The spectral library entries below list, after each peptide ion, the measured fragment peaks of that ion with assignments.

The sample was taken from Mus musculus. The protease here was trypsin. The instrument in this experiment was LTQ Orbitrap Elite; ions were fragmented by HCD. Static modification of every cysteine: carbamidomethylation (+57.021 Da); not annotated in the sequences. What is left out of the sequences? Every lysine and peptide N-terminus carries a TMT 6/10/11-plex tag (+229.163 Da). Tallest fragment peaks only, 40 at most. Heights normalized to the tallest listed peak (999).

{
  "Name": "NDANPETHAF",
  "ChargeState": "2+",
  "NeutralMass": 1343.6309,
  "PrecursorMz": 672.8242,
  "peak_list": {"110.064": 59, "110.071": [999, "imm. H"], "136.075": 94, "174.360": 59, "178.214": 702, "192.075": 76, "209.103": [135, "internal HA"], "211.120": [86, "internal TH-CO"], "226.625": 64, "227.103": [95, "internal PE"], "230.170": [358, "whole tag"], "237.681": 66, "239.113": [70, "internal TH"], "242.079": 77, "273.213": 102, "310.141": 107, "312.543": 68, "374.183": [101, "y3"], "376.275": 323, "459.240": [330, "b2"], "492.839": 66, "495.054": 71, "530.278": [255, "b3"], "535.344": 65, "590.314": 69, "616.332": 77, "644.320": [885, "b4"], "650.875": 63, "676.665": 65, "732.447": 76, "776.452": 76, "794.296": 72, "823.683": 66, "842.418": [172, "a6"], "859.901": 64, "860.804": 64, "870.413": [268, "b6"], "953.454": [198, "b7-H2O"], "971.459": [128, "b7"], "1174.831": 63}
}
Estimated confidence: 0.98

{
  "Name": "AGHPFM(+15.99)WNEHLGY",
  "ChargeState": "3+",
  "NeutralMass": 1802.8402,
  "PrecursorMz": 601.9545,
  "peak_list": {"110.072": [999, "imm. H"], "120.081": [62, "imm. F"], "136.076": [78, "imm. Y"], "159.091": [67, "imm. W"], "175.120": 58, "178.217": 102, "182.082": [72, "y1"], "217.134": 227, "230.170": [363, "whole tag"], "234.150": 170, "239.102": [62, "y2"], "245.129": [88, "y4(2+)"], "248.148": [109, "b3(2+)"], "248.181": 60, "251.152": [61, "internal HL"], "267.109": [57, "internal EH"], "273.213": [76, "a1"], "301.208": [116, "b1"], "328.164": 59, "343.254": 78, "356.211": 311, "358.229": [384, "b2"], "370.207": [105, "b5(2+)"], "376.276": 237, "392.165": [60, "internal PFM(+15.99)"], "411.728": 123, "443.725": [156, "b6(2+)"], "447.311": 119, "451.301": 79, "467.293": [515, "a3"], "476.305": 63, "489.249": [52, "y4"], "495.288": [833, "b3"], "561.790": 120, "593.784": [77, "b8(2+)"], "623.379": 98, "626.307": 64, "658.308": [54, "b9(2+)"], "711.420": 69, "739.409": [83, "b5"]}
}
Estimated confidence: 0.98